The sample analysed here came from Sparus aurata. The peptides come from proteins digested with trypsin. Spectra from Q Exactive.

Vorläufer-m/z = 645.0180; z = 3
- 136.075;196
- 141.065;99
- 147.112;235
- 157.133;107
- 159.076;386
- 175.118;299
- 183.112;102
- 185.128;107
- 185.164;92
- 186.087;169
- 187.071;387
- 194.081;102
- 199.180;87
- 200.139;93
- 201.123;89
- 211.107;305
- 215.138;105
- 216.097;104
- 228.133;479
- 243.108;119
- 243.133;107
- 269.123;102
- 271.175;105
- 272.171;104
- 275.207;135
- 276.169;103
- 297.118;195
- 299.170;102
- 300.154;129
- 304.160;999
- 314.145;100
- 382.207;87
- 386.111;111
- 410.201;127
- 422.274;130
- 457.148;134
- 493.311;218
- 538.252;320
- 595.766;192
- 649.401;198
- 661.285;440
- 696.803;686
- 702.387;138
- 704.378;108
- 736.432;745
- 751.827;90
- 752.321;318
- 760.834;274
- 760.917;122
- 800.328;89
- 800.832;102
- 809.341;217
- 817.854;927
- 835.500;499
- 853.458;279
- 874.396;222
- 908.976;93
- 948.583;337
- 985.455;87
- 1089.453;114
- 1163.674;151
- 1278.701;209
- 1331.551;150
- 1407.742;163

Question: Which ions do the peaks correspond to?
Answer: 147.112 -> y1 +K | 275.207 -> y2 +K | 422.274 -> y3 +F | 493.311 -> y4 +A | 649.401 -> y6 +GV | 736.432 -> y7 +S | 835.500 -> y8 +V | 948.583 -> y9 +L | 1163.674 -> y11 +SQ | 1278.701 -> y12 +D | 1407.742 -> y13 +E | 704.378 -> y13^2 | 760.917 -> y14^2 +L | 853.458 -> y17^2 +GGA | 228.133 -> b2 +VQ | 985.455 -> b10 | 908.976 -> y18-17^2 | 211.107 -> b2-17 | 200.139 -> a2 | 186.087 -> int(GGA) | 243.108 -> int(QGG) | 299.170 -> int(GGAL) | 314.145 -> int(QGGA)

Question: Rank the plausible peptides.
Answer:
#1 VQGGALEDSQLVSGVAFKK (confidence 99%)

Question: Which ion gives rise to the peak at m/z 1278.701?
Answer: The signal at m/z 1278.701 is annotated y12: the last 12 residues (DSQLVSGVAFKK), charge 1+.

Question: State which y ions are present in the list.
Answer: y1, y2, y3, y4, y6, y7, y8, y9, y11, y12, y13, y14 and y17.